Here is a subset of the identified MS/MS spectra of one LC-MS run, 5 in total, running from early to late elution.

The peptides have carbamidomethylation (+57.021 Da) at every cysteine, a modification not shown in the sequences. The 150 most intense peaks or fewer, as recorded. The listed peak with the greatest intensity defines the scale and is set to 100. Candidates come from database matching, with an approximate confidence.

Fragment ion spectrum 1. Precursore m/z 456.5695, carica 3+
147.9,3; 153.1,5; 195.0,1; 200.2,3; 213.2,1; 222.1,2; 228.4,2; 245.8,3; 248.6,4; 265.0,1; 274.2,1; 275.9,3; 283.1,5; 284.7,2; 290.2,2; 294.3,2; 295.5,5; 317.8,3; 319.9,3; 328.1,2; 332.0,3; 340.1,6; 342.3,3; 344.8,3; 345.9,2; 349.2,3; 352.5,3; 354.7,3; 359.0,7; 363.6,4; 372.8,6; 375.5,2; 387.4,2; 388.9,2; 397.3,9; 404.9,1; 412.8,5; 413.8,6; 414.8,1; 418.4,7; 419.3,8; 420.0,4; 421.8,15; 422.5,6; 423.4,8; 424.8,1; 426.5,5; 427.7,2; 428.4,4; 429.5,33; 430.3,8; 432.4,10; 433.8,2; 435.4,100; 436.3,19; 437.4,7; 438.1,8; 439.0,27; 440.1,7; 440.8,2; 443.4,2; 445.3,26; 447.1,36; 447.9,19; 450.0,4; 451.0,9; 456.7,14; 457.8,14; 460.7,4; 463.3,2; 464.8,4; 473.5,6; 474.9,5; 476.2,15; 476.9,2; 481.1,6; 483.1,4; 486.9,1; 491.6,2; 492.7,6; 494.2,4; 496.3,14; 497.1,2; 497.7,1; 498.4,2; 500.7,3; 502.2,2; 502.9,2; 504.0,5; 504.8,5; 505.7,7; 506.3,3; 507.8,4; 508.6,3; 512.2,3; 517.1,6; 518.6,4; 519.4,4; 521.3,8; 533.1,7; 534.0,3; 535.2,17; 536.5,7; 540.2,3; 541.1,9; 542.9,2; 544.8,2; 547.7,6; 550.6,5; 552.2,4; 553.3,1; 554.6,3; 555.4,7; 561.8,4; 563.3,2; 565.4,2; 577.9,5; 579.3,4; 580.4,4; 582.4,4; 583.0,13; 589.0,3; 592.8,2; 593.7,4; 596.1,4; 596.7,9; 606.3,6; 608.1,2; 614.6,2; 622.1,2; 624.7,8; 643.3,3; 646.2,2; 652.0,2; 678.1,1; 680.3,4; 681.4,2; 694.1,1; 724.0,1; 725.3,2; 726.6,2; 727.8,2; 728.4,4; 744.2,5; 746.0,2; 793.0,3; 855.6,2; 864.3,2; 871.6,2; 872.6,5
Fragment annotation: y5 643.3; b4 439.0; y4 or b5 496.3; precursor-H2O³⁺ 451.0; b4 M+1 440.1
Hits:
* RAPNGQTM[+15.9949]HIAR (confidence 0.95)

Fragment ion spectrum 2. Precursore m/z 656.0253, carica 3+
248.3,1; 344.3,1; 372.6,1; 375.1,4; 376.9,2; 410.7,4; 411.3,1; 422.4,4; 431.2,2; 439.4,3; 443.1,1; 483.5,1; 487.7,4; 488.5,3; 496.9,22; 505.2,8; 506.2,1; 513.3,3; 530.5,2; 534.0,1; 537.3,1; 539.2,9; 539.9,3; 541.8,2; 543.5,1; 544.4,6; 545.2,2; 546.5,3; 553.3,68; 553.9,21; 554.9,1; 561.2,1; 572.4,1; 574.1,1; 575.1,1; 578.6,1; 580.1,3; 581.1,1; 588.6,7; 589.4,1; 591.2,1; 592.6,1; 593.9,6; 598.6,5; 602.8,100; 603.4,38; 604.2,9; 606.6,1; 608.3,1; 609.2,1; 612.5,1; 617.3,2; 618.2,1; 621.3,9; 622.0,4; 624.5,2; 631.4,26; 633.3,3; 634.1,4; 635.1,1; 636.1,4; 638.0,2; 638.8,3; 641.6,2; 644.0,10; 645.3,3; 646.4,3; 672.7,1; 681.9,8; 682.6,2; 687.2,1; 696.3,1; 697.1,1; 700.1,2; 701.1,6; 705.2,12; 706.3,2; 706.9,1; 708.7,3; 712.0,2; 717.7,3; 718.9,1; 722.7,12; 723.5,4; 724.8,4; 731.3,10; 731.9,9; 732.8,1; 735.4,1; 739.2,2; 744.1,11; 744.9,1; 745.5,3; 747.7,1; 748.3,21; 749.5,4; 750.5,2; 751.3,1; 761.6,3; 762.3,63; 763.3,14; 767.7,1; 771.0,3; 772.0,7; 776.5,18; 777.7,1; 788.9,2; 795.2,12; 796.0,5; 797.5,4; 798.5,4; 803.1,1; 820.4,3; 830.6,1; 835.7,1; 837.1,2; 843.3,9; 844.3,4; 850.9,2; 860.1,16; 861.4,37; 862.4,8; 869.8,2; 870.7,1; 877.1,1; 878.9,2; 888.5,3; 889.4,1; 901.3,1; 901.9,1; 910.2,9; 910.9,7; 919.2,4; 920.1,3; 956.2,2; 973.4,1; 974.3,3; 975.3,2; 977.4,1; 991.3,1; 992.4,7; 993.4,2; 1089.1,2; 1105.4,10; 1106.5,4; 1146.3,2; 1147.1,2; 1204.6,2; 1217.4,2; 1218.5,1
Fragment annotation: y4 505.2; y5 604.2; y6 705.2; y7 762.3; y8 861.4; b7²⁺ 375.1; b8 820.4; b8²⁺ 410.7; b10 992.4; b10²⁺ 496.9; b11 1105.4; b11²⁺ 553.3; b12²⁺ 602.8; b13²⁺ 631.4; b14²⁺ 681.9; b15²⁺ 731.9; b16²⁺ 795.2; b17²⁺ 860.1; y8-H2O 843.3; b18²⁺ or y18-H2O²⁺ 910.2; y4 M+1 506.2; y7 M+1 763.3; y8-H2O M+1 844.3; y8 M+1 862.4; b10 M+1 993.4; b11 M+1 1106.5
Hits:
* KVGDHVIAGDIVGTVQETK (confidence 0.99)

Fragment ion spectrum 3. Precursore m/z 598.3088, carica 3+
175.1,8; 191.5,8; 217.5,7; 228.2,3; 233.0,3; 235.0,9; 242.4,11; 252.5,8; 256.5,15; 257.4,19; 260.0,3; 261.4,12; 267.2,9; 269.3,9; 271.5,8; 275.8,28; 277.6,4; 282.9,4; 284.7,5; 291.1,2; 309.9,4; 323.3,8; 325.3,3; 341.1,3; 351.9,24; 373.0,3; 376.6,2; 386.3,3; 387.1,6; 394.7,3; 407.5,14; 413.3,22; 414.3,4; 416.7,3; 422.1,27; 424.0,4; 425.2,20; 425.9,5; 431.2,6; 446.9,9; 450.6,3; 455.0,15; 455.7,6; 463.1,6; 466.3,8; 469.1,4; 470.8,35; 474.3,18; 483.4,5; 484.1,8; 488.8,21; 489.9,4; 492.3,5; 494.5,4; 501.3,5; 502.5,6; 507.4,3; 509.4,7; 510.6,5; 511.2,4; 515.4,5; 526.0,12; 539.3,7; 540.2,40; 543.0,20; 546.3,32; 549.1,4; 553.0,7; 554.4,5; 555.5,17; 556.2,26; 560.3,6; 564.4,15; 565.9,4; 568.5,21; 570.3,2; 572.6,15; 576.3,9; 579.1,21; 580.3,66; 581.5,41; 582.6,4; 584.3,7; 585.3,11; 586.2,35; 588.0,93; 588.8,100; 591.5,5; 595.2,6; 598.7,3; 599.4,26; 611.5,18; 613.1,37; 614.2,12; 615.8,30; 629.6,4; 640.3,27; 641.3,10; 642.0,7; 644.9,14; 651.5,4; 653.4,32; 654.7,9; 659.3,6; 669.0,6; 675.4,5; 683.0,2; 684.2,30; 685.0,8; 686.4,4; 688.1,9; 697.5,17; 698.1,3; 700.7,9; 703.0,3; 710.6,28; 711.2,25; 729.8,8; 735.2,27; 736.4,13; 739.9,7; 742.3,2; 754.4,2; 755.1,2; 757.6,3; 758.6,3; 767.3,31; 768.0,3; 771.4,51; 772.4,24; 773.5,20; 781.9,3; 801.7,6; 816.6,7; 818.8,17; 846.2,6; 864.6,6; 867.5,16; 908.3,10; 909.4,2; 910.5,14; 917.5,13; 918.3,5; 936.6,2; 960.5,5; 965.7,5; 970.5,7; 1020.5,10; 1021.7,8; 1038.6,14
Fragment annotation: y1 175.1; y5 613.1; y6 684.2; y7 771.4; y8 908.3; y11²⁺ 568.5; y13²⁺ 653.4; y14²⁺ 711.2; y15²⁺ 767.3; b2 260.0; b3 373.0; b11-H2O²⁺ 546.3; y14³⁺ or y9-H2O²⁺ 474.3; y10²⁺ or b16³⁺ 540.2; b11²⁺ or y16³⁺ 555.5; y5 M+1 614.2; y6 M+1 685.0; y7 M+1 772.4; y8 M+1 909.4
Hits:
* QMLDLGGLGHSASLHTR (confidence 0.99)

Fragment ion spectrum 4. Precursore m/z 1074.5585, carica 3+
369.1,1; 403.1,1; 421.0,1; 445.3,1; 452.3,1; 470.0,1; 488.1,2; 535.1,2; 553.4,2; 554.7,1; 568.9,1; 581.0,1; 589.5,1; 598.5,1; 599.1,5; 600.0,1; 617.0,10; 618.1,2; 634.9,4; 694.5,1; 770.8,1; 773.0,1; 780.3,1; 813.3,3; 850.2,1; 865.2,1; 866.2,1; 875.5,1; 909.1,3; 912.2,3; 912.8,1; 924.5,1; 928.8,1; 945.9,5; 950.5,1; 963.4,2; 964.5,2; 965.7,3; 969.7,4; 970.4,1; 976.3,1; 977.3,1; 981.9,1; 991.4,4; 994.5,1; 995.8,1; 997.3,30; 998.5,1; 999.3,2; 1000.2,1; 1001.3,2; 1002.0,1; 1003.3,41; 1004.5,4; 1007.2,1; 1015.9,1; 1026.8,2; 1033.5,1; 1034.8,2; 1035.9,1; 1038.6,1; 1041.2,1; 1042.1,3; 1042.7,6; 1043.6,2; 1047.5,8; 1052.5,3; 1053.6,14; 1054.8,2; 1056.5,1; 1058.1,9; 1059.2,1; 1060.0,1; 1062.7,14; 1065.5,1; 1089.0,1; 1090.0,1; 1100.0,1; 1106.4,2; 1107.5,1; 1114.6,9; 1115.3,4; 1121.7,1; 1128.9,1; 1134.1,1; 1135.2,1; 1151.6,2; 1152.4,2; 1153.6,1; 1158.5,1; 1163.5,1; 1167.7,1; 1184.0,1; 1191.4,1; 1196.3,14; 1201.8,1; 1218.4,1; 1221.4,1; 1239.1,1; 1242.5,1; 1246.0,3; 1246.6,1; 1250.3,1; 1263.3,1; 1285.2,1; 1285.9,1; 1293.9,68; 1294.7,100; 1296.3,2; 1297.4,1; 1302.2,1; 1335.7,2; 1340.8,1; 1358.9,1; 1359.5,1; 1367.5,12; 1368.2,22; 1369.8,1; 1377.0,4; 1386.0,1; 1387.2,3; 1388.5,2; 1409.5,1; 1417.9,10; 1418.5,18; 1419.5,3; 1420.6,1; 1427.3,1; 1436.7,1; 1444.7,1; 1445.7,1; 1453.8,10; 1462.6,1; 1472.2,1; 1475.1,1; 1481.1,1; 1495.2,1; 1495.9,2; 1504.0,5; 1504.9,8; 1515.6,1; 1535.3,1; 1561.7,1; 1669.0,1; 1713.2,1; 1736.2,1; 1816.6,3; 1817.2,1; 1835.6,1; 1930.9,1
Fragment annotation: y9 1052.5; y18²⁺ 965.7; y19²⁺ 1001.3; y20²⁺ 1058.1; y21²⁺ 1114.6; y22²⁺ 1196.3; y23²⁺ 1246.0; y24²⁺ 1293.9; y25²⁺ 1367.5; y25³⁺ 912.2; y26²⁺ 1418.5; y26³⁺ 945.9; y27²⁺ 1453.8; y27³⁺ 969.7; y28³⁺ 1003.3; y28-H2O³⁺ 997.3; b8-H2O 813.3; y11-H2O²⁺ or b6-H2O 617.0
Hits:
* TLTATM[+15.9949]PVYLNALSGEGVHVVTVNEYLASR (confidence 0.99)

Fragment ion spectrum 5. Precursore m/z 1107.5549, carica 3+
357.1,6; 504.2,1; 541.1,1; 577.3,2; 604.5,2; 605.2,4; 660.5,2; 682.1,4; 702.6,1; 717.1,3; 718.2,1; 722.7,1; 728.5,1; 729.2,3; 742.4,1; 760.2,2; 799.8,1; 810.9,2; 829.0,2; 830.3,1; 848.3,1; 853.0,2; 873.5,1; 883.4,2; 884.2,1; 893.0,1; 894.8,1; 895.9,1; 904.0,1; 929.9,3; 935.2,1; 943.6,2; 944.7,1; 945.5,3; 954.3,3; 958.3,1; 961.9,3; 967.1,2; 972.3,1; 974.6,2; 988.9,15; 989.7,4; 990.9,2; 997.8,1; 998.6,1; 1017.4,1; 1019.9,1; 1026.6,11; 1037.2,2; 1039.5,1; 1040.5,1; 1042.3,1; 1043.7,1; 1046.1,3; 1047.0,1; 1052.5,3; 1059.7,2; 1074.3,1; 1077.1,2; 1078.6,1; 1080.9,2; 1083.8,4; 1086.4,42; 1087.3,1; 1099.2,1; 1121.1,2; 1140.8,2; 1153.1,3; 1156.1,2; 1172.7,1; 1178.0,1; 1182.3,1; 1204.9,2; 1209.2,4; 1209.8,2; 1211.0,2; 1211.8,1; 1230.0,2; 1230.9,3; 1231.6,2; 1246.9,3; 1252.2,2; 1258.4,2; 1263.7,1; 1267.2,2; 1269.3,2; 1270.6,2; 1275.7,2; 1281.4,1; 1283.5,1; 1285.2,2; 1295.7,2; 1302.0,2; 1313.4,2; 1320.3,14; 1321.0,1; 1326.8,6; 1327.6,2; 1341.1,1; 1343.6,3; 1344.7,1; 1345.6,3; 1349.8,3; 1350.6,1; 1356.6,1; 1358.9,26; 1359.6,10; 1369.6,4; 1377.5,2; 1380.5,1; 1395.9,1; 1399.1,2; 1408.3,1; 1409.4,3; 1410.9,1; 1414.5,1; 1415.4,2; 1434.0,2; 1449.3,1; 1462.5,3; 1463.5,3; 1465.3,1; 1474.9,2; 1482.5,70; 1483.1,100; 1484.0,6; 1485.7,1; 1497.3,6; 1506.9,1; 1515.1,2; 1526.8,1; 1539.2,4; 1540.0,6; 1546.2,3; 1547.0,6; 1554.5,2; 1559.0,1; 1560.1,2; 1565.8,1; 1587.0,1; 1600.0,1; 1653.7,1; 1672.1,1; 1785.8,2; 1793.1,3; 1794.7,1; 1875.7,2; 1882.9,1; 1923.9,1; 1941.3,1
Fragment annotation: y13 1343.6; y23²⁺ 1209.2; y26²⁺ 1358.9; y29²⁺ 1546.2; b5 605.2; b13 1462.5; b19²⁺ 1046.1; y13-NH3 1326.8; y26-H2O²⁺ 1349.8; b10-H2O 1086.4; b10-H2O M+1 1087.3; y13 M+1 1344.7; b13 M+1 1463.5
Hits:
* TKEM[+15.9949]VPSDISNDEM[+15.9949]IALALGNSVIKEGIEGK (confidence 0.90)

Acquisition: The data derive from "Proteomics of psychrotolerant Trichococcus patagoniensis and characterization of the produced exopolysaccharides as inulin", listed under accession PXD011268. Material from Trichococcus patagoniensis was analysed. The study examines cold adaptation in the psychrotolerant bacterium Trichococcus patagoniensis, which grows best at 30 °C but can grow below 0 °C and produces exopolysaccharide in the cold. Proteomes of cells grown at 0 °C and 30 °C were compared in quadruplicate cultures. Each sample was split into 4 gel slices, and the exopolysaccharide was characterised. Conditions of this sample: strain: DSM 18806T; material: cells; treatment: growth at 30 °C; extract: French press lysate, in-gel tryptic digest; fraction: gel slice a. The protein sample was treated with trypsin for digestion. Fragmentation: CID; instrument: LTQ Orbitrap. Fragments were measured at unit resolution, so match them within 0.5 m/z.